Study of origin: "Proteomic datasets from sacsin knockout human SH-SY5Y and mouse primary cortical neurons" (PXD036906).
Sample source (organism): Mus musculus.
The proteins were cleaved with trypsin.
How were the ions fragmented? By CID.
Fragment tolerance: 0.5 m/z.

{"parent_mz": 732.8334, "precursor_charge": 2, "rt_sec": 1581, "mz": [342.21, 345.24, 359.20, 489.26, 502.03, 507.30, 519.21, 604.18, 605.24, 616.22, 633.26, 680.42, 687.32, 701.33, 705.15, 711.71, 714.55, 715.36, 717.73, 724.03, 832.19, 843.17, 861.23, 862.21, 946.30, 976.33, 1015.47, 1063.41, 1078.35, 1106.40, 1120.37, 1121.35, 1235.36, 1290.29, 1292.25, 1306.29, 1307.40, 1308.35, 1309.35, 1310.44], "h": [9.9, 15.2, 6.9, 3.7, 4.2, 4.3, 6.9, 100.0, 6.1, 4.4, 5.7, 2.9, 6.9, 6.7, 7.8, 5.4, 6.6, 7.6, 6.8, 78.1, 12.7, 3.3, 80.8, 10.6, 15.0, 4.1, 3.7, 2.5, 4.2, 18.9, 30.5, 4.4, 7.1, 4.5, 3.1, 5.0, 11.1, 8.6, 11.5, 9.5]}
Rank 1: [+229.1629]-DGSDEVNC[+57.0215]PSR [99%]
Formula: C54[13C]4H94N17[15N]O24S
Theoretical neutral mass: 1463.6514 Da
Error: +0.6 ppm
Backbone bonds with an ion: 8 of 10
Organism: Mus musculus
Peak labels: 604.18 is b4 | 861.23 is y7 | 724.03 is precursor-H2O^2+ | 1120.37 is y10 | 1106.40 is b8 | 345.24 is b1 | 946.30 is b7 | 832.19 is b6 | 862.21 is y7 iso1 | 342.21 is y3-NH3 | 519.21 is y4 | 359.20 is y3 | 605.24 is b4 iso1 | 633.26 is y5 | 1290.29 is b10 | 1121.35 is y10 iso1 | 616.22 is y5-NH3 | 1078.35 is a8 | 502.03 is y4-NH3 | 976.33 is y8 | 489.26 is b3 | 843.17 is y7-H2O | 1063.41 is y9